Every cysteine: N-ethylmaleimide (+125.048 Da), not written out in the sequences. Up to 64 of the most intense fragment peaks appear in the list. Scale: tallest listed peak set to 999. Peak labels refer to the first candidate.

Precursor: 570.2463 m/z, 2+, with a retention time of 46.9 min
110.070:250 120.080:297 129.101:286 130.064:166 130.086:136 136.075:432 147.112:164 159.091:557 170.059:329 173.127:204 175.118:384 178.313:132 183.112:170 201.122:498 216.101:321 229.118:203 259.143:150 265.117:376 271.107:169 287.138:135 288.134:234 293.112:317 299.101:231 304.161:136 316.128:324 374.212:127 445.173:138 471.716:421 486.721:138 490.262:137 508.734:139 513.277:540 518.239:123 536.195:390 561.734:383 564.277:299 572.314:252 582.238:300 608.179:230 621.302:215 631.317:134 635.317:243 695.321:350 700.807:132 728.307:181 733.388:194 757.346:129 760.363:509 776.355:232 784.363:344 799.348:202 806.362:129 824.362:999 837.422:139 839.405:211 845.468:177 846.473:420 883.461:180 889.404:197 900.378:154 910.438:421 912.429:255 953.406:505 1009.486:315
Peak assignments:
m/z 175.118: y1 +R
m/z 304.161: y2 +E
m/z 582.238: y4 +M[+15.9949]M
m/z 695.321: y5 +L
m/z 824.362: y6 +E
m/z 953.406: y7 +E
m/z 316.128: b2 +WE
m/z 445.173: b3 +E
m/z 287.138: y2-NH3
m/z 518.239: y4-CH4SO
m/z 631.317: y5-CH4SO
m/z 760.363: y6-CH4SO
m/z 889.404: y7-CH4SO
m/z 288.134: a2
m/z 561.734: precursor-NH3++
m/z 159.091: imm. W
Match: WEELM[+15.9949]MER
Estimated confidence: low
Other contenders: WEELMM[+15.9949]ER, low
Likely interfering peptide: DLQYMTVDR, charge 2, m/z 570.77; its peaks: b2 229.118, y4 490.262, y5 621.302, y6 784.363, y7 912.429

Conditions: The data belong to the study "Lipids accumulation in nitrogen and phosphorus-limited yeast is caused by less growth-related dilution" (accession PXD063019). Species in the dataset: Yarrowia lipolytica and Rhodotorula toruloides. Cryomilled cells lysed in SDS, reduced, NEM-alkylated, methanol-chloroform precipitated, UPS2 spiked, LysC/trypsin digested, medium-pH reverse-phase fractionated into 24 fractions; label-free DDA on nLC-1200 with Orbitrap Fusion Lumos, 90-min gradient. Experimental condition: strain: IFO0880; material: cells; method: label-free data-dependent acquisition, Orbitrap Fusion Lumos. Proteolytic enzyme: trypsin. Precursor fragmentation: HCD.